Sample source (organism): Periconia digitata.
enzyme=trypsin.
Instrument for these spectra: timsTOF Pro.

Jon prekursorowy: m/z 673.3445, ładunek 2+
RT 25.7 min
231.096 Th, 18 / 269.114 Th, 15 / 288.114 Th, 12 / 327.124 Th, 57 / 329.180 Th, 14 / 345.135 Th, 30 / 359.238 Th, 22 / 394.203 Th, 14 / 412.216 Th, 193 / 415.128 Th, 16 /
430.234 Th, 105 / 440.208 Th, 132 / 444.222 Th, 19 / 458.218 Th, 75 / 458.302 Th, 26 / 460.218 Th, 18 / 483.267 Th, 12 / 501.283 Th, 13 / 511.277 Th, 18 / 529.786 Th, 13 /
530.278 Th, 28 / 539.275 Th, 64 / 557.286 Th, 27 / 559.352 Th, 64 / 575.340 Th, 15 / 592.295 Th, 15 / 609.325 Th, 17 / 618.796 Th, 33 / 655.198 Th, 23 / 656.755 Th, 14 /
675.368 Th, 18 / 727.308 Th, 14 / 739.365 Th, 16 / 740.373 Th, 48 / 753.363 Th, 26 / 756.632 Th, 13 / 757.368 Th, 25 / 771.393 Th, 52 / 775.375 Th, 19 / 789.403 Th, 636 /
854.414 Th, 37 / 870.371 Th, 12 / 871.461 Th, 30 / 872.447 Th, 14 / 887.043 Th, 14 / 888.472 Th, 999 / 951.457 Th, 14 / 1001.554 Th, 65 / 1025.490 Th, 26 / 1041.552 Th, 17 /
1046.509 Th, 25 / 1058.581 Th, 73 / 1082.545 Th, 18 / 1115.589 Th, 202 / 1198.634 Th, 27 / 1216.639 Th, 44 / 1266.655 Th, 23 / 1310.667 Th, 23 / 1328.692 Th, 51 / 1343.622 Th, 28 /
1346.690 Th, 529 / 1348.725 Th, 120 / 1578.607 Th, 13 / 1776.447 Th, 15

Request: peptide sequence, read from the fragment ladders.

The precursor ion at m/z 673.3445 carries charge 2+, so its neutral mass is 1344.674 Da.

y series, C-terminal end first, starting from the mass of water plus a proton (19.018):
y ion 359.238: +340.220 = an open gap
y ion 458.302: +99.064 = V
y ion 559.352: +101.050 = T
y ion 789.403: +230.051 = possibly D + D
y ion 888.472: +99.069 = V
y ion 1001.554: +113.082 = L/I
y ion 1058.581: +57.027 = G
y ion 1115.589: +57.008 = G
y ion 1216.639: +101.050 = T
Going from the last y ion to the whole peptide (MH+): 129.04 = E

b series from the N-terminal end, starting value H+ (1.007):
b2 231.096: +230.089 = possibly E + T (order not shown)
b3 288.114: +57.018 = G
b4 345.135: +57.021 = G
b5 458.218: +113.083 = L/I
b6 557.286: +99.068 = V

Sequence with mass gaps: ETGGLV[230.051 Da]TV[340.220 Da]. L = Leu or Ile.

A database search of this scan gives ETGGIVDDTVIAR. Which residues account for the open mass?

DD accounts for the 230.051 gap (calc. 230.054).
IAR accounts for the 340.220 gap (calc. 340.222).
The whole peptide comes to 1344.689 Da, against 1344.674 measured.

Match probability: 99%
Labelled peaks: b(2) at 231.096, b(3) at 288.114, b(4)-18 at 327.124, y(6)-17^2+ at 329.180, b(4) at 345.135, y(3) at 359.238, b(5)-18 at 440.208, b(5) at 458.218, y(4) at 458.302, y(9)^2+ at 501.283, y(10)^2+ at 529.786, b(6)-18 at 539.275, b(6) at 557.286, y(5) at 559.352, y(7)-18 at 771.393, y(7) at 789.403, b(9)-18 at 870.371, y(8)-17 at 871.461, y(8) at 888.472, y(9) at 1001.554, y(10)-17 at 1041.552, y(10) at 1058.581, b(11)-18 at 1082.545, y(11) at 1115.589, y(12)-18 at 1198.634, y(12) at 1216.639